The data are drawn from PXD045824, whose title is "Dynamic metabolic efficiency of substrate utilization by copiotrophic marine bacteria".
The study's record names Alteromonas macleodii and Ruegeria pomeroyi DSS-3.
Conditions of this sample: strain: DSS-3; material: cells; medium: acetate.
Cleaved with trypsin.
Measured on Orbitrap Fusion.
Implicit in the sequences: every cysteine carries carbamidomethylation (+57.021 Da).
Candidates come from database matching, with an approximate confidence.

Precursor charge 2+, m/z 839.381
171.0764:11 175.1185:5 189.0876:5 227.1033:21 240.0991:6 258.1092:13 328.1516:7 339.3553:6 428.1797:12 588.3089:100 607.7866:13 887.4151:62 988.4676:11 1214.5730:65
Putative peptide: TSSTSPETPSDPSQTR [0.90]
PTMs: none
Formula: C66H108N20O31
Monoisotopic mass: 1676.7489 Da
Share of listed intensity explained: 96%
Bond coverage: 6 of 15
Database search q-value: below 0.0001
From protein: Uridylate kinase (pyrH, Q5LSV4)
Position in protein: 2-17
Organism: Ruegeria pomeroyi
Order not shown by the fragments: T1-S2, S3-S5, P6-E7, P9-D11, P12-T15
Assignments: b2-18 at 171.0764 | y1 at 175.1185 | b2 at 189.0876 | internal PE at 227.1033 | b3-18 at 258.1092 | internal PET at 328.1516 | internal DPSQ at 428.1797 | y5 at 588.3089 | y11^2 at 607.7866 | y8 at 887.4151 | y9 at 988.4676 | y11 at 1214.5730